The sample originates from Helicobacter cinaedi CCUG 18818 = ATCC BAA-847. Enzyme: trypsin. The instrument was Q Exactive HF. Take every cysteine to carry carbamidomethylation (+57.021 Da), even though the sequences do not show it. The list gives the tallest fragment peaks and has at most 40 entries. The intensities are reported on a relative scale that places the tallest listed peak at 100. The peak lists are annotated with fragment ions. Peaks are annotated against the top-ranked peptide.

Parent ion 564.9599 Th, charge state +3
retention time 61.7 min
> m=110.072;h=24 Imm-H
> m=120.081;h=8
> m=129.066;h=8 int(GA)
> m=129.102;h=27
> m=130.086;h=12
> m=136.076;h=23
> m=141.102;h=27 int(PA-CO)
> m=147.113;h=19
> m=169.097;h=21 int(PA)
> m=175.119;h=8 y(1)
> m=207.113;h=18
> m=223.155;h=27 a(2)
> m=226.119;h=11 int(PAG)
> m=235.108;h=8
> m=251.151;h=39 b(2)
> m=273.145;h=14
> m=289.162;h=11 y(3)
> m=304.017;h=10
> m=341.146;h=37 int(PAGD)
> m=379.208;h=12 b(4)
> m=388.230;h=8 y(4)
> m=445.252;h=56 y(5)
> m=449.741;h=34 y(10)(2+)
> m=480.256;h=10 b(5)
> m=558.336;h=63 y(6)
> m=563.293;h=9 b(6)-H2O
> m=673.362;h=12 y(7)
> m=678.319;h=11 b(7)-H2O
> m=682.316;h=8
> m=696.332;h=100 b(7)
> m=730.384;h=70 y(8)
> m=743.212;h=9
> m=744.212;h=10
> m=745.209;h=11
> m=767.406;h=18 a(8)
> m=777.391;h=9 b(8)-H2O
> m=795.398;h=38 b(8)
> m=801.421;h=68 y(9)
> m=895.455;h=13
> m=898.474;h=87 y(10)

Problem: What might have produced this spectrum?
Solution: HIGATTDVPAGDIGVGGR
P(correct): 99%

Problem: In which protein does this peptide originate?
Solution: Glutamate dehydrogenase (gdhA, A0AAI8MPV1), residues 154 to 171.

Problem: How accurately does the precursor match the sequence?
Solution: The mass error is -0.7 ppm, as the calculated m/z is 564.9603.